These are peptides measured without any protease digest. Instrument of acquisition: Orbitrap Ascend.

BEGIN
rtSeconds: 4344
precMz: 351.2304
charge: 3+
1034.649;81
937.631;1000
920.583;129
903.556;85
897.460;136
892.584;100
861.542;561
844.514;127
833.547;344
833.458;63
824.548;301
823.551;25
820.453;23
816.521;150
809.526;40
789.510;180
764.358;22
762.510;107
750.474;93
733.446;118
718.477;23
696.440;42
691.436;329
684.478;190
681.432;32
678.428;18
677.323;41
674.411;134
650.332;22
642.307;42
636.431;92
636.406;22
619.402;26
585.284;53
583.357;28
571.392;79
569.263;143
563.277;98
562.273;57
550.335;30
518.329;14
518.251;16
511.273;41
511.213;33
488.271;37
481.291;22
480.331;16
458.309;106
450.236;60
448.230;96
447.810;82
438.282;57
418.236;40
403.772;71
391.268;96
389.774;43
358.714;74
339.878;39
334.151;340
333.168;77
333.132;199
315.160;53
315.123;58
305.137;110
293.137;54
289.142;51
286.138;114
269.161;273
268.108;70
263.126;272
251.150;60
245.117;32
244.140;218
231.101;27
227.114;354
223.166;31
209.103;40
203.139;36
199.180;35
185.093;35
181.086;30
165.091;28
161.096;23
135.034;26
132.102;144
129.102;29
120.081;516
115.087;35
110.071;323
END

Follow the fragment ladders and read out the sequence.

Neutral precursor mass: 1050.669 Da, from m/z 351.2304 at charge 3+.

Take water plus a proton (19.018) as the start and read the y series from the C-terminus:
y1 132.102: +113.084 = L/I
y2 203.139: +71.037 = A
y4 458.309: +255.170 = perhaps R + V (order unknown)
y5 571.392: +113.083 = L/I
y6 684.478: +113.086 = L/I
y8 937.631: +253.153 = perhaps P + R (order unknown)
Interval from the last y ion to the full peptide (MH+): 114.05 = N

Reading from the N-terminal end, the b series starts at a proton (1.007):
b(n) 481.291: +480.284 = a stretch that the mass alone does not identify
b(n) 750.474: +269.183 = perhaps L/I + R (order unknown)
b(n) 920.583: +170.109 = perhaps A + V, or G + L/I (order unknown)
Delta mass, final b ion to full peptide (MH+ minus water): 113.08 = L/I

Across the two ladders, b 750.474 to the complement of y 458.309: 156.10 = R
Across the two ladders, b 750.474 to the complement of y 203.139: 99.07 = V

The steps fix N{253.153}LLRVAL, where a mass stands for residues that they leave open. I and L are not distinguished.

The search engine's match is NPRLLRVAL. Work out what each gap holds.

PR weighs 253.154, for the gap of 253.153.
Peptide mass: 1050.666 Da (calculated).

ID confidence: 0.99
Assigned peaks: 132.102 -> y1 +L; 203.139 -> y2 +A; 458.309 -> y4 +RV; 571.392 -> y5 +L; 684.478 -> y6 +L; 937.631 -> y8 +PR; 481.291 -> b4; 750.474 -> b6 +LR; 920.583 -> b8 +VA; 823.551 -> y7-NH3; 733.446 -> b6-NH3; 903.556 -> b8-NH3; 892.584 -> a8; 480.331 -> internal PRLL; 636.431 -> internal PRLLR